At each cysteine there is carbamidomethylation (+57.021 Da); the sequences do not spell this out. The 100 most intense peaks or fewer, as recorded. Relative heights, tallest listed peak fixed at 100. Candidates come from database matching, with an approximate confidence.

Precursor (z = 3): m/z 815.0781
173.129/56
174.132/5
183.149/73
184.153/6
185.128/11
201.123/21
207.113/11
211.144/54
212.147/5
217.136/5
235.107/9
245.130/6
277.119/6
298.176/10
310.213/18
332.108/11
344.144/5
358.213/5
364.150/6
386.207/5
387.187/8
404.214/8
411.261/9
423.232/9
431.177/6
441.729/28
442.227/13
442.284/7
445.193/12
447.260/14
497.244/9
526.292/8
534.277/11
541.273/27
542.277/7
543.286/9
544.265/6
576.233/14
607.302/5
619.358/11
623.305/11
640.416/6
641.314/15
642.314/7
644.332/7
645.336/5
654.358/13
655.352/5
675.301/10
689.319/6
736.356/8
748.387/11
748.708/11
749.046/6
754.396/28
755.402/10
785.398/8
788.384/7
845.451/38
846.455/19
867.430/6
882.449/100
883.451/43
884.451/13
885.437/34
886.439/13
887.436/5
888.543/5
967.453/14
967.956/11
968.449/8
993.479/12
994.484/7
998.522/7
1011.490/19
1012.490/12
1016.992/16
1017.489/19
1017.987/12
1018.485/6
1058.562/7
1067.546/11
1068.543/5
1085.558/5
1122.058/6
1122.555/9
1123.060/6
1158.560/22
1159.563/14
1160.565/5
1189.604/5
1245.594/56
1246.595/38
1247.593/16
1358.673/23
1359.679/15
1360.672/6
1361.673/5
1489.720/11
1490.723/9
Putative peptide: SLPIVTDDLMISFEPMLHQEK, 99%
PTMs: none
Elemental formula: C109H175N25O34S2
Mass error: -2.0 ppm
Intensity explained: 75%
Order not shown by the fragments: S1-L2, T6-L9, Q19-K21
Interpreted peaks: 404.21 y3, 541.27 y4, 654.36 y5, 785.40 y6, 882.45 y7, 441.73 y7²⁺, 1011.49 y8, 1158.56 y9, 1245.59 y10, 623.31 y10²⁺, 1358.67 y11, 1489.72 y12, 967.45 y16²⁺, 1016.99 y17²⁺, 1122.06 y19²⁺, 201.12 b2, 298.18 b3, 411.26 b4, 1085.56 b10, 386.21 y3-H2O, 387.19 y3-NH3, 993.48 y8-H2O, 497.24 y8-H2O²⁺, 736.36 y12-H2O²⁺, 1067.55 b10-H2O, 173.13 a2, 183.15 int(LP-CO), 207.11 int(SF-CO), 211.14 int(LP), 217.14 int(LM-CO), 235.11 int(SF), 245.13 int(LM), 277.12 int(FE), 310.21 int(PIV), 332.11 int(TDD), 344.14 int(DDL), 358.21 int(LMI), 364.15 int(SFE), 431.18 int(VTDD), 445.19 int(TDDL), 607.30 int(PMLHQ), 641.31 int(PIVTDD), 174.13 a2 M+1, 184.15 int(LP-CO) M+1, 212.15 int(LP) M+1, 442.23 y7²⁺ M+1, 542.28 y4 M+1, 642.31 int(PIVTDD) M+1, 883.45 y7 M+1, 884.45 y7 M+2, 967.96 y16²⁺ M+1, 968.45 y16²⁺ M+2, 994.48 y8-H2O M+1, 1012.49 y8 M+1, 1017.49 y17²⁺ M+1, 1017.99 y17²⁺ M+2, 1018.49 y17²⁺ M+3, 1068.54 b10-H2O M+1, 1122.56 y19²⁺ M+1, 1123.06 y19²⁺ M+2, 1159.56 y9 M+1, 1160.57 y9 M+2, 1246.60 y10 M+1, 1247.59 y10 M+2, 1359.68 y11 M+1, 1360.67 y11 M+2, 1361.67 y11 M+3, 1490.72 y12 M+1

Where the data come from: Sample source (organism): Nematostella vectensis. Protease for the digest: trypsin. Peptides were fragmented with HCD and the spectra were recorded on Q Exactive.